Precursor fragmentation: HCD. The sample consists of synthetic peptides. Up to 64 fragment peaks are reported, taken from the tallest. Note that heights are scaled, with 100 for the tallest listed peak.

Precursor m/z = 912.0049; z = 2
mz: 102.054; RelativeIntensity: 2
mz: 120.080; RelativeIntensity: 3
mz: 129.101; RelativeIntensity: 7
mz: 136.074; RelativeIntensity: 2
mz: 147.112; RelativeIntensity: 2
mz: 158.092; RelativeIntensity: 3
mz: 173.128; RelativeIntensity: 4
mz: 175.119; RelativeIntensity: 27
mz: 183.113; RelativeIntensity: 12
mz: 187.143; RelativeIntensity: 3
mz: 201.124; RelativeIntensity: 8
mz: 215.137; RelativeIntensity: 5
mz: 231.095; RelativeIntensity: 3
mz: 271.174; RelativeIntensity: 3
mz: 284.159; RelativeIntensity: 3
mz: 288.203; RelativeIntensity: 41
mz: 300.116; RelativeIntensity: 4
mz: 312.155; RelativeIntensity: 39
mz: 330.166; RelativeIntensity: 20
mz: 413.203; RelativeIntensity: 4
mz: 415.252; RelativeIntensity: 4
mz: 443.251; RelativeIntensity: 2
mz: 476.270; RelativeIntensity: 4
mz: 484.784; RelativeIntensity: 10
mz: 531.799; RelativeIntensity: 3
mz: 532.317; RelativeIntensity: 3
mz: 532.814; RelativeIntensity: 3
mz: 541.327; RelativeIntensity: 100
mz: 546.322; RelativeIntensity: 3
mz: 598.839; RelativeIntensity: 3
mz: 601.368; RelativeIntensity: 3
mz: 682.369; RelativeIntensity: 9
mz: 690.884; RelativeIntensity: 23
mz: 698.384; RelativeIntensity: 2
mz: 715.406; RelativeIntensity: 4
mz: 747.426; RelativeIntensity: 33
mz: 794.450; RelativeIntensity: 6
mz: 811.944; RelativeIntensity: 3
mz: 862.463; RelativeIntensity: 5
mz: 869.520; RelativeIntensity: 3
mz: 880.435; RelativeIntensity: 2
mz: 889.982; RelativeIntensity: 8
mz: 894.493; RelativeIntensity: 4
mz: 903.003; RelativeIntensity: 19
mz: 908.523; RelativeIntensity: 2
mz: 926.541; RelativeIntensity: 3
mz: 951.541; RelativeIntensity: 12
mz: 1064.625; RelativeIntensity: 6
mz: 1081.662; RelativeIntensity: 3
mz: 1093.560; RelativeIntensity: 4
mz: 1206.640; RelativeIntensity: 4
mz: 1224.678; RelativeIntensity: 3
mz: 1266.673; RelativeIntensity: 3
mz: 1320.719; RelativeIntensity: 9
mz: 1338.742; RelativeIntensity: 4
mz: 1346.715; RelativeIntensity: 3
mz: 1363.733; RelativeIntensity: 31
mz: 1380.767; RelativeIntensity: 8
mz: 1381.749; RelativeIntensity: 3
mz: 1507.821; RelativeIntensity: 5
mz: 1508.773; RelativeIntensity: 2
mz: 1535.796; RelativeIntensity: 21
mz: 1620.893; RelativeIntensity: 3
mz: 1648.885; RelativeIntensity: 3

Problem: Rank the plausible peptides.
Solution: VTEIPSDLPRNAIELR
Estimated confidence: 99%
Other candidates: none found

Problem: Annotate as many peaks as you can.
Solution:
175.119 → y1
288.203 → y2
601.368 → y5
715.406 → y6
484.784 → y8²⁺
1081.662 → y9
541.327 → y9²⁺
598.839 → y10²⁺
1380.767 → y12
690.884 → y12²⁺
747.426 → y13²⁺
811.944 → y14²⁺
862.463 → y15²⁺
201.124 → b2
330.166 → b3
443.251 → b4
1535.796 → b14
1648.885 → b15
158.092 → y1-NH3
271.174 → y2-NH3
698.384 → y6-NH3
951.541 → y8-NH3
476.270 → y8-NH3²⁺
1064.625 → y9-NH3
532.317 → y9-H2O²⁺
532.814 → y9-NH3²⁺
1266.673 → y11-NH3
1363.733 → y12-NH3
682.369 → y12-NH3²⁺
183.113 → b2-H2O
312.155 → b3-H2O
173.128 → a2
415.252 → a4
1507.821 → a14
1620.893 → a15
903.003 → precursor-H2O²⁺
231.095 → internal TE
300.116 → internal PSD
413.203 → internal IPSD
102.054 → imm. E

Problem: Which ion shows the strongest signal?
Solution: At m/z 541.327 the ion is y9²⁺, which denotes the last 9 residues (LPRNAIELR), charge 2+.

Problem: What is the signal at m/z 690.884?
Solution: m/z 690.884: y12²⁺, the last 12 residues (PSDLPRNAIELR), charge 2+.

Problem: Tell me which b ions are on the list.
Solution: b2, b3, b4, b14 and b15.